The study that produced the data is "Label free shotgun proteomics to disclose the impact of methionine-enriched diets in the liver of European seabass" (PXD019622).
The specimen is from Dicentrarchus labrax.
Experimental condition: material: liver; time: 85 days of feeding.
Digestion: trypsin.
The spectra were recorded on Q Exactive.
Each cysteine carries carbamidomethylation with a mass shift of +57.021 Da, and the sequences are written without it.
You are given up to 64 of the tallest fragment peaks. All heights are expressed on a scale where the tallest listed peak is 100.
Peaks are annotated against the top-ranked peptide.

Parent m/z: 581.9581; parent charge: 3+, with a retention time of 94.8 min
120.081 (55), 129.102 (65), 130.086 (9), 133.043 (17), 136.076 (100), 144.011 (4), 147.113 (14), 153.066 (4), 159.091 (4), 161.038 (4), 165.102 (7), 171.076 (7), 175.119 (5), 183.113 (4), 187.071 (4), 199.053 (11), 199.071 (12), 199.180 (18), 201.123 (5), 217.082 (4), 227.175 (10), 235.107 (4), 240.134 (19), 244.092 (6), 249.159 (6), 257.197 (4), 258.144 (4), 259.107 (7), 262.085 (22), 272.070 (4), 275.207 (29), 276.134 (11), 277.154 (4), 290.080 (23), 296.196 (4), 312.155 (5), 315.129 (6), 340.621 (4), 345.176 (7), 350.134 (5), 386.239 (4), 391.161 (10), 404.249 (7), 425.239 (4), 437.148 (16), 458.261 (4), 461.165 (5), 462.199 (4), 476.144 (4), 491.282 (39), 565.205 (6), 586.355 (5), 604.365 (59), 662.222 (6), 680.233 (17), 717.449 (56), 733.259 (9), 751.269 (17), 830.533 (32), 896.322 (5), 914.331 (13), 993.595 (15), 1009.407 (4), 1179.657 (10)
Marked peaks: Imm-F 120.081, y1-H2O+ 129.102, y1-NH3+ 130.086, a1+ 133.043, Imm-Y 136.076, y1+ 147.113, int LS-H2O 183.113, int DA 187.071, int SE-H2O 199.071, int LL-CO 199.180, int LS 201.123, int SE 217.082, int LL 227.175, int AY 235.107, int EK-H2O 240.134, int QD 244.092, int YL-CO 249.159, y2-H2O+ 257.197, int EK 258.144, a2+ 262.085, b2-H2O+ 272.070, y2+ 275.207, int FQ 276.134, int YL 277.154, b2+ 290.080, int QDA 315.129, int SEK 345.176, int DAY 350.134, y3-H2O+ 386.239, int FQD 391.161, y3+ 404.249, b3+ 437.148, int LSEK 458.261, int FQDA 462.199, y4+ 491.282, b4+ 565.205, y5-H2O+ 586.355, y5+ 604.365, b5-H2O+ 662.222, b5+ 680.233, y6+ 717.449, b6-H2O+ 733.259, b6+ 751.269, y7+ 830.533, b7-H2O+ 896.322, b7+ 914.331, y8+ 993.595, b8-H2O+ 1009.407, y10+ 1179.657
Hits:
#1 CEFQDAYLLLSEKK, 99%
Calculated mass: 1742.8549 Da
Intensity explained: 91%
Bonds covered: 12 of 13
Precursor neutral mass: 1742.852 Da
Residues whose order the peaks leave open: C1-E2